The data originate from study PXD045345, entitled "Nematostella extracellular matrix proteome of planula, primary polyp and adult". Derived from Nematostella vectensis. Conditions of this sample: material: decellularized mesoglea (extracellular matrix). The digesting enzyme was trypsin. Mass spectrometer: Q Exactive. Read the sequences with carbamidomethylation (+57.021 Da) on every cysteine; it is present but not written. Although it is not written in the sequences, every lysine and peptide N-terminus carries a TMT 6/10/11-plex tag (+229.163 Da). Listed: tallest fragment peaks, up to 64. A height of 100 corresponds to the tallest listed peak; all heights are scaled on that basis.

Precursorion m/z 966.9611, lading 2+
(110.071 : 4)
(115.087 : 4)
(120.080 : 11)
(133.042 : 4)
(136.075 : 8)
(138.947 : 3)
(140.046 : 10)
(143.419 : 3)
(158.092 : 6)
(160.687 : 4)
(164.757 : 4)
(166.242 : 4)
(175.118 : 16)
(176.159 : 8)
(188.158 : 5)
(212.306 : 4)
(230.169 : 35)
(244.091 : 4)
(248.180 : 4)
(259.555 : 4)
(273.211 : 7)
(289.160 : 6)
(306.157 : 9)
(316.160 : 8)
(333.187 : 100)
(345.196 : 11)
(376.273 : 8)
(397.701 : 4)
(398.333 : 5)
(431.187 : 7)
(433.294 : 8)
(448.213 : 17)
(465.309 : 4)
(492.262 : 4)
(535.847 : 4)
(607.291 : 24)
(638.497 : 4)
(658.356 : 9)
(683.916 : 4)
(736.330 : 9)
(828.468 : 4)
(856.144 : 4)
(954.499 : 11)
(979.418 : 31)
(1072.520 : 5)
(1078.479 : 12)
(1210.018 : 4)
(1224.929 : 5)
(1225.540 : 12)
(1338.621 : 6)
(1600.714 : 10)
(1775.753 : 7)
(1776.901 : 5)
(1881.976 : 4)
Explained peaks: 175.118 y(1), 333.187 y(3), 448.213 y(4), 954.499 y(8), 345.196 b(1), 492.262 b(2), 607.291 b(3), 736.330 b(4), 979.418 b(6), 1078.479 b(7), 1225.540 b(8), 1338.621 b(9), 1600.714 b(11), 158.092 y(1)-NH3, 316.160 y(3)-NH3, 431.187 y(4)-NH3, 244.091 internal QD, 120.080 imm F, 230.169 intact tag
Rank 1: DFDEQDVFLFDTGR
How sure: near certain
Modifications: only the fixed ones | Mass error: -1.4 ppm | Backbone bonds with an ion: 11 of 13 | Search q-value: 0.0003 | Species: Nematostella vectensis | Observed mass: 1931.908 Da | Stretches of unproven order: Q5-D6, T12-G13